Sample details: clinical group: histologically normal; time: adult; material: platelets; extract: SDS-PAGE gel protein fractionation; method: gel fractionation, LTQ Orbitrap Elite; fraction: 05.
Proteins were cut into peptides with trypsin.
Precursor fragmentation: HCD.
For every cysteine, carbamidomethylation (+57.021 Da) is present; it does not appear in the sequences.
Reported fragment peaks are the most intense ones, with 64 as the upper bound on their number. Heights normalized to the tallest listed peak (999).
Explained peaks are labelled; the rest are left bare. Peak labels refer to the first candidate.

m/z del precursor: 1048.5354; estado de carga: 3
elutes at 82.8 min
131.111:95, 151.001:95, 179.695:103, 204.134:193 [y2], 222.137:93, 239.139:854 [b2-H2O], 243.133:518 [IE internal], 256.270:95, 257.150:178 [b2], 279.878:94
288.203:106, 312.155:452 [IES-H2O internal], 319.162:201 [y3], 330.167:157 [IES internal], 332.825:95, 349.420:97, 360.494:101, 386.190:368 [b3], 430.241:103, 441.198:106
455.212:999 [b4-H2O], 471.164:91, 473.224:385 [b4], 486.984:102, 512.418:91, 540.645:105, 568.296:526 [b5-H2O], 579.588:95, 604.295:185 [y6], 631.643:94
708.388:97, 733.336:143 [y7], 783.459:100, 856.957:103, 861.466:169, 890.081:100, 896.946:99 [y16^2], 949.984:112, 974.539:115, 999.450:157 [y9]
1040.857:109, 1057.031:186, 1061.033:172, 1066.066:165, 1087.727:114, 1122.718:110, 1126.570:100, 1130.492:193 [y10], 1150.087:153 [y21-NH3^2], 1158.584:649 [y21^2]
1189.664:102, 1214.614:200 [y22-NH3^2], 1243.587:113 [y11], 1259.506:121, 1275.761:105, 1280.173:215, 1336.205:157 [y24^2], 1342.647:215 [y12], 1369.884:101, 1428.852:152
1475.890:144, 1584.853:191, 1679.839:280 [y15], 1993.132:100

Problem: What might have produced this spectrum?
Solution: [Acetyl]-TIESILEPVAQQISHLVIMHEEGEVDGK
Estimated confidence: 99%

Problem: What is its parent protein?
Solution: Vinculin (VCL, P18206), residues 8 to 35.